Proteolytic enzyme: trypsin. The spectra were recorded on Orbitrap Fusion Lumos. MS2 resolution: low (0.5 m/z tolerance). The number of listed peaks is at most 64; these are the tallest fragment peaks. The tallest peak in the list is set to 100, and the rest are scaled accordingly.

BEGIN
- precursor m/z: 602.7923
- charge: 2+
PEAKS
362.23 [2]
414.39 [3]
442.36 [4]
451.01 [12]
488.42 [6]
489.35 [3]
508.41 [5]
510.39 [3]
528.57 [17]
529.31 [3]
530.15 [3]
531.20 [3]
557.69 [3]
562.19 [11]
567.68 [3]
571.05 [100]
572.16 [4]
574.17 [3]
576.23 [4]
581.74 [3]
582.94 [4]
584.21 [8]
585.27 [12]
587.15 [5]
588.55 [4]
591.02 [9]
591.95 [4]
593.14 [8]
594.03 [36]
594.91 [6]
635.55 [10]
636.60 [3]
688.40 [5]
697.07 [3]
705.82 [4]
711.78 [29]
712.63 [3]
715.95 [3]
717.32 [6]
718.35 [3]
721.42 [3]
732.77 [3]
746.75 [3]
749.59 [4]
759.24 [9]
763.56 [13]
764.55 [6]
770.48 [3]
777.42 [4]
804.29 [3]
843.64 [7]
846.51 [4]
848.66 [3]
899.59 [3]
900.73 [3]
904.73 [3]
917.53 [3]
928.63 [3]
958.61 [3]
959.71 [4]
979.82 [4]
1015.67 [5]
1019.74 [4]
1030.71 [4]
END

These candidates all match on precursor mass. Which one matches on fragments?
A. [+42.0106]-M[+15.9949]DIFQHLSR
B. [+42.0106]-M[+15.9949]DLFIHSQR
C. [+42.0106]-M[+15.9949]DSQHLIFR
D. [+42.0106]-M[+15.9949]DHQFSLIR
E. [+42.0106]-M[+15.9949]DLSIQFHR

Candidate D. Matching b and y ions: 5 for A, 5 for B, 7 for C, 12 for D and 7 for E.

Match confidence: firm
Marked peaks: {"451.01": "y7++", "488.42": "y4", "489.35": "y4 isotope", "594.03": "precursor-H2O++", "635.55": "y5", "636.60": "y5 isotope", "717.32": "b5", "718.35": "b5 isotope", "763.56": "y6", "764.55": "y6 isotope", "917.53": "b7", "1015.67": "y8"}